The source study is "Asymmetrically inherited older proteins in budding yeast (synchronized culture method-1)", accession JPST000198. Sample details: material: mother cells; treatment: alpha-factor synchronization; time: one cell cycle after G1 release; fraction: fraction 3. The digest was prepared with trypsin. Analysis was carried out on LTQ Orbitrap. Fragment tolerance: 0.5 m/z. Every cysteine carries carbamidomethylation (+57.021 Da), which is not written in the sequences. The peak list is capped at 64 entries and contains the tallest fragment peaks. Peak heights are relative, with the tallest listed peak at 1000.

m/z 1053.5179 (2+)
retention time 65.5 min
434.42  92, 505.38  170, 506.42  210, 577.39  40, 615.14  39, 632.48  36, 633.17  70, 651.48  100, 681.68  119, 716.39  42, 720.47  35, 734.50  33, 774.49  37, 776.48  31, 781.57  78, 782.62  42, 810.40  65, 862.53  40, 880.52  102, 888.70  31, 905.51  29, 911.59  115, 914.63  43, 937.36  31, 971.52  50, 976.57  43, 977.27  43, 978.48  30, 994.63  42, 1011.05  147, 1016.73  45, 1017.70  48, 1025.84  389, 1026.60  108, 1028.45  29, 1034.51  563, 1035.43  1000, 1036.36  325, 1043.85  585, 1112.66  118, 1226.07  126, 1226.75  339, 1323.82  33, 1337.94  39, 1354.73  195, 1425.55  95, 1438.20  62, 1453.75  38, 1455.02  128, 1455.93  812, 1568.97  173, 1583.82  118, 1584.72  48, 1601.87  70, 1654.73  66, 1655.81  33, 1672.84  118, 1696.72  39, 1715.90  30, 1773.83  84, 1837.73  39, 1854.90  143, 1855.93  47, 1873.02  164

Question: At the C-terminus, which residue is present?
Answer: Lysine, i.e. K.

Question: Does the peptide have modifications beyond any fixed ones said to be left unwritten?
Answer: Yep: a heavy SILAC label on K20.

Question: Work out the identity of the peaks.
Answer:
  681.68 y7+
  810.40 y8+ +E
  911.59 y9+ +T
  1025.84 y10+ +N
  1112.66 y11+ +S
  1226.75 y12+ +N
  1354.73 y13+ +Q
  1455.93 y14+ +T
  1568.97 y15+ +I
  914.63 y18++ +TSA
  651.48 b6+
  880.52 b8+ +TQ
  994.63 b9+ +N
  1425.55 b13+
  734.50 b7-H2O+
  862.53 b8-H2O+
  976.57 b9-H2O+

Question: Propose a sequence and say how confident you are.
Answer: YDTSAITQNSNTEGLATVSK(+6)
Posterior probability: 0.99

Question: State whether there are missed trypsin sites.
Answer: Missed cleavages: none.

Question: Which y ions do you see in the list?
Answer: y7, y8, y9, y10, y11, y12, y13, y14, y15 and y18.